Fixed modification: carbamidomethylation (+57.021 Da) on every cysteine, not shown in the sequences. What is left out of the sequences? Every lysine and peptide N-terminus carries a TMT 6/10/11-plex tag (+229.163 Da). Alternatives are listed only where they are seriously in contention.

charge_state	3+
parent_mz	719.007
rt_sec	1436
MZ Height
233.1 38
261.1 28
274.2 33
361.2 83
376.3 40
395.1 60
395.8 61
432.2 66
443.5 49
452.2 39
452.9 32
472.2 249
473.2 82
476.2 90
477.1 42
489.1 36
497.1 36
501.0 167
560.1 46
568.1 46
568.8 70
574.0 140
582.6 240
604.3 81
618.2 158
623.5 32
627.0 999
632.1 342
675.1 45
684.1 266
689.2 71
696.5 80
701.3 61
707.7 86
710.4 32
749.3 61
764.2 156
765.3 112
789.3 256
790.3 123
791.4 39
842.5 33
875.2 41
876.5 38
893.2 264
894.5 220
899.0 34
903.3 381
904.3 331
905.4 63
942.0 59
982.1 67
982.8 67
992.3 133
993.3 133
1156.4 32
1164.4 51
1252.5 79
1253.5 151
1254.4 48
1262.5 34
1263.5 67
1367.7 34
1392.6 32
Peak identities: y2 274.2; y3 361.2; b3 472.2; b3 M+1 473.2; y4 476.2; b8 2+ 501.0; b9 2+ 582.6; y5 604.3; y10-NH3 2+ or y10-H2O 2+ 618.2; y10 2+ 627.0; b10 2+ 632.1; y11 2+ 684.1; b11 2+ 696.5; y6 764.2; b6 789.3; b6 M+1 790.3; y14 2+ 842.5; y7 893.2; b7 903.3; y8 992.3; y10 1252.5; b10 1262.5
Peptide call: AGNPGYNPYVECQDSVR, confident, 99%
Formula: C89[13C]4H140N25[15N]O31S | Calculated monoisotopic mass: 2154.0003 Da | Cleavages seen: 11 of 16 | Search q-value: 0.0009 | Protein match: Lipolysis-stimulated lipoprotein receptor (LSR, Q86X29) | Residues: 155-171 | Taxon: Homo sapiens | Termini: one end was not made by the enzyme

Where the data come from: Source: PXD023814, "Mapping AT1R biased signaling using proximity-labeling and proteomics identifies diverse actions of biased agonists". Material from Homo sapiens was analysed. Protease used: trypsin. The data were collected using CID fragmentation. Expect fragment mass errors of up to 0.5 m/z.